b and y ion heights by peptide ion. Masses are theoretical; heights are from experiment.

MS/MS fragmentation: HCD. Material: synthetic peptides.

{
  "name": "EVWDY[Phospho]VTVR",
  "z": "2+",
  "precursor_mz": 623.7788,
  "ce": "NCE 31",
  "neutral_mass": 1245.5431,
  "data": [[175.119,0.15,"y1"],[229.118,0.11,"b2"],[274.187,0.08,"y2"],[375.235,0.21,"y3"],[415.198,0.02,"b3"],[416.684,0.01,"y6^2"],[474.303,0.20,"y4"],[509.723,0.61,"y7^2"],[559.258,0.01,"y8^2"],[717.333,0.44,"y5"],[832.360,1.00,"y6"],[1018.439,0.77,"y7"]]
}

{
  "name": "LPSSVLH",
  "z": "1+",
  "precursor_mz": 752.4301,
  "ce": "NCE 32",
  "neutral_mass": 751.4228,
  "data": [[156.077,1.00,"y1"],[211.144,0.15,"b2"],[269.161,0.84,"y2"],[298.176,0.12,"b3"],[368.229,0.16,"y3"],[385.208,0.26,"b4"],[455.261,0.18,"y4"],[484.277,0.96,"b5"],[542.293,0.13,"y5"],[597.361,0.36,"b6"],[639.346,0.35,"y6"]]
}

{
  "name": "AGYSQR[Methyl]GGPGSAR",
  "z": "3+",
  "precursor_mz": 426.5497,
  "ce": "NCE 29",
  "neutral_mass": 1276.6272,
  "data": [[129.066,0.06,"b2"],[175.119,0.05,"y1"],[244.135,0.05,"y5^2"],[292.129,0.01,"b3"],[333.188,0.01,"y3"],[386.215,0.07,"y8^2"],[390.210,0.06,"y4"],[450.244,0.22,"y9^2"],[487.262,0.07,"y5"],[493.760,1.00,"y10^2"],[544.284,0.02,"y6"],[575.292,0.48,"y11^2"],[601.305,0.08,"y7"],[603.802,0.78,"y12^2"],[791.379,0.02,"b8"]]
}

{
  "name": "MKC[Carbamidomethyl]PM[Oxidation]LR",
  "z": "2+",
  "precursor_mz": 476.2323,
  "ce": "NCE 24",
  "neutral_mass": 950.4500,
  "data": [[260.143,0.32,"b2"],[346.665,0.05,"y5^2"],[410.712,0.24,"y6^2"],[420.173,0.32,"b3"],[532.291,0.55,"y4"],[692.322,1.00,"y5"],[820.417,0.08,"y6"]]
}

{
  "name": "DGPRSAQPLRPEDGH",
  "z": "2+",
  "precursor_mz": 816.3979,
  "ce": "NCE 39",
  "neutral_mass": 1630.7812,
  "data": [[156.077,0.31,"y1"],[213.098,0.18,"y2"],[328.125,0.12,"y3"],[356.672,0.02,"b7^2"],[426.210,0.06,"b4"],[457.168,0.03,"y4"],[460.733,0.02,"y8^2"],[513.242,0.01,"b5"],[539.791,0.07,"b10^2"],[554.221,0.30,"y5"],[584.279,0.03,"b6"],[652.839,0.69,"b12^2"],[681.847,0.06,"y12^2"],[710.352,0.26,"b13^2"],[712.337,0.17,"b7"],[730.374,0.03,"y13^2"],[738.863,0.04,"b14^2"],[758.884,1.00,"y14^2"],[920.458,0.23,"y8"],[922.474,0.06,"b9"],[1048.517,0.06,"y9"],[1119.554,0.09,"y10"],[1206.586,0.12,"y11"]]
}

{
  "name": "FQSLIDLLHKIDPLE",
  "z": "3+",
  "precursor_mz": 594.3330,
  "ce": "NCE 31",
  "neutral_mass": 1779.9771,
  "data": [[148.060,0.45,"y1"],[261.145,0.11,"y2"],[276.134,1.00,"b2"],[358.197,0.72,"y3"],[363.166,0.15,"b3"],[426.235,0.08,"y7^2"],[473.224,0.13,"y4"],[476.250,0.03,"b4"],[482.777,0.04,"y8^2"],[534.298,0.01,"b9^2"],[539.319,0.14,"y9^2"],[586.308,0.01,"y5"],[589.334,0.04,"b5"],[596.832,0.13,"y10^2"],[653.374,0.21,"y11^2"],[709.916,0.12,"y12^2"],[712.401,0.05,"b12^2"],[714.403,0.16,"y6"],[753.432,0.89,"y13^2"],[760.927,0.02,"b13^2"],[817.469,0.15,"b14^2"],[851.462,0.30,"y7"],[964.546,0.12,"y8"],[1077.630,0.04,"y9"],[1192.657,0.11,"y10"],[1305.741,0.04,"y11"]]
}

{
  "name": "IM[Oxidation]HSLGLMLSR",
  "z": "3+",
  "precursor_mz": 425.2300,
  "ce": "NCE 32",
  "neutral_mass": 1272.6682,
  "data": [[175.119,0.29,"y1"],[188.121,0.02,"y3^2"],[243.112,0.02,"b4^2"],[253.641,0.02,"y4^2"],[261.127,0.03,"b2"],[262.151,0.39,"y2"],[310.183,0.04,"y5^2"],[375.235,1.00,"y3"],[398.186,0.10,"b3"],[485.218,0.16,"b4"],[506.276,0.98,"y4"],[507.282,0.24,"y9^2"],[598.302,0.02,"b5"],[619.360,0.11,"y5"],[655.323,0.32,"b6"],[676.381,0.28,"y6"],[768.407,0.10,"b7"],[789.465,0.03,"y7"],[876.497,0.06,"y8"],[899.448,0.02,"b8"]]
}

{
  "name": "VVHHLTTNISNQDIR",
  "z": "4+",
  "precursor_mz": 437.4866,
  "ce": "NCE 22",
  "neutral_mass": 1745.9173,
  "data": [[175.119,0.06,"y1"],[199.144,0.04,"b2"],[266.148,0.03,"y4^2"],[288.203,0.31,"y2"],[323.169,0.03,"y5^2"],[366.685,0.02,"y6^2"],[368.205,0.05,"b10^3"],[394.724,0.03,"b7^2"],[403.230,0.28,"y3"],[406.219,0.04,"b11^3"],[448.905,0.02,"b12^3"],[451.746,1.00,"b8^2"],[508.288,0.37,"b9^2"],[531.289,0.22,"y4"],[551.804,0.11,"b10^2"],[586.346,0.02,"b5"],[608.825,0.03,"b11^2"],[645.331,0.35,"y5"],[687.394,0.02,"b6"],[732.363,0.08,"y6"],[788.441,0.01,"b7"],[902.484,0.13,"b8"]]
}

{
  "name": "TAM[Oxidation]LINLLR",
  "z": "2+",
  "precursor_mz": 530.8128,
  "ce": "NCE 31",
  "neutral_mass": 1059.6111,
  "data": [[173.092,0.34,"b2"],[175.119,0.16,"y1"],[288.203,0.11,"y2"],[320.127,0.35,"b3"],[401.287,0.10,"y3"],[433.212,0.21,"b4"],[444.770,0.40,"y7^2"],[480.289,0.08,"y8^2"],[515.330,0.73,"y4"],[546.296,0.04,"b5"],[628.414,0.97,"y5"],[741.498,1.00,"y6"],[888.534,0.54,"y7"]]
}

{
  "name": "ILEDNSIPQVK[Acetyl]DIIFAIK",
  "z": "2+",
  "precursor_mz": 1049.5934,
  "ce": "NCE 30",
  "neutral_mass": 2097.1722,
  "data": [[147.113,0.09,"y1"],[227.175,0.19,"b2"],[260.197,0.03,"y2"],[331.234,0.06,"y3"],[356.218,0.07,"b3"],[471.245,0.03,"b4"],[478.302,0.08,"y4"],[585.288,0.02,"b5"],[591.386,0.06,"y5"],[657.395,0.17,"y11^2"],[672.320,0.14,"b6"],[704.471,0.06,"y6"],[785.404,0.03,"b7"],[819.497,0.04,"y7"],[989.603,0.09,"y8"],[1088.671,0.04,"y9"],[1313.783,1.00,"y11"],[1426.867,0.03,"y12"]]
}

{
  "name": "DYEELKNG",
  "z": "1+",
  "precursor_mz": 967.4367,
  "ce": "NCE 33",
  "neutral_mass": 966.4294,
  "data": [[190.082,0.06,"y2"],[279.098,0.73,"b2"],[318.177,0.63,"y3"],[408.140,1.00,"b3"],[431.261,0.22,"y4"],[537.183,0.96,"b4"],[560.304,0.07,"y5"],[650.267,0.14,"b5"],[689.346,0.03,"y6"],[778.362,0.01,"b6"],[852.410,0.03,"y7"],[892.405,0.13,"b7"]]
}

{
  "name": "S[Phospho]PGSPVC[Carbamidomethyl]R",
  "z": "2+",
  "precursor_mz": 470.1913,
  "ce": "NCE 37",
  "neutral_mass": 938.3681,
  "data": [[175.119,0.35,"y1"],[265.058,0.06,"b2"],[266.139,0.20,"y4^2"],[309.655,0.04,"y5^2"],[335.150,0.07,"y2"],[386.692,0.10,"y7^2"],[434.218,0.10,"y3"],[531.271,0.69,"y4"],[618.303,1.00,"y5"],[675.324,0.39,"y6"],[772.377,0.07,"y7"]]
}

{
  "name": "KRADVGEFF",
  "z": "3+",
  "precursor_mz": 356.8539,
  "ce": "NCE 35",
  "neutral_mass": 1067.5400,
  "data": [[166.086,1.00,"y1"],[236.137,0.07,"b4^2"],[285.203,0.03,"b2"],[285.672,0.02,"b5^2"],[313.155,0.03,"y2"],[314.182,0.04,"b6^2"],[356.240,0.03,"b3"],[378.704,0.09,"b7^2"],[452.238,0.02,"b8^2"],[471.267,0.23,"b4"],[570.336,0.05,"b5"],[627.357,0.14,"b6"],[756.400,0.23,"b7"]]
}